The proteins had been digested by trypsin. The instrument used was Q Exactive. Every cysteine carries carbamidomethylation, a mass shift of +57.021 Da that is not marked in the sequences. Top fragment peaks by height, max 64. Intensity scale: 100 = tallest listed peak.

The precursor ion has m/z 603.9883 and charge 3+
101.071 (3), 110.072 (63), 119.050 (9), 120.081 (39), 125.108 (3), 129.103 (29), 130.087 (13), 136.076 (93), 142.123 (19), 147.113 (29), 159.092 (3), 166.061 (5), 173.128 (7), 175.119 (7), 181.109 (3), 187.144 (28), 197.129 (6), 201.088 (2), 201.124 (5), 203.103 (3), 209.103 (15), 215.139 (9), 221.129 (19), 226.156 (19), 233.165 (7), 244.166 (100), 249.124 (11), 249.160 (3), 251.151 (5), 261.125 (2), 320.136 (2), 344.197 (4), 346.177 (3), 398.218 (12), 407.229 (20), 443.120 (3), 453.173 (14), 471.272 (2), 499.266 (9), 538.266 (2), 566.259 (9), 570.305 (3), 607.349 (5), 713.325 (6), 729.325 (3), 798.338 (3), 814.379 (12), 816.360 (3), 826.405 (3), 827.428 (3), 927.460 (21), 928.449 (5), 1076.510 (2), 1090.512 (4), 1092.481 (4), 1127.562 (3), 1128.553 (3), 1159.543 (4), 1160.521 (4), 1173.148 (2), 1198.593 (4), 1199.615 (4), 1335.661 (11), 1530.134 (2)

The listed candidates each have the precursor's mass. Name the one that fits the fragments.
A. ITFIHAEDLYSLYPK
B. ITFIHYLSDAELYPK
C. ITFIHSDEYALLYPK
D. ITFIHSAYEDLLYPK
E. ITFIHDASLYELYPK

Choice A (ITFIHAEDLYSLYPK).

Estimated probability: 99%
Assigned peaks: {"y2": 244.166, "Y immonium": 136.076, "H immonium": 110.072, "F immonium": 120.081, "y1-H2O": 129.103, "y1": 147.113, "a2": 187.144, "b8": 927.460, "y3": 407.229, "y2-H2O": 226.156, "int(TF-CO)": 221.129, "int(HA)": 209.103, "int(HAED)": 453.173, "y1-NH3": 130.087, "int(FIH)": 398.218, "int(TF)": 249.124, "y11": 1335.661, "b2": 215.139, "int(TFIH)": 499.266, "int(SL-CO)": 173.128, "b2-H2O": 197.129, "int(SL)": 201.124, "y5": 607.349, "int(IH)": 251.151, "y10": 1198.593, "b3-H2O": 344.197, "int(HA-CO)": 181.109, "y9": 1127.562, "int(AE)": 201.088, "int(YP)": 261.125}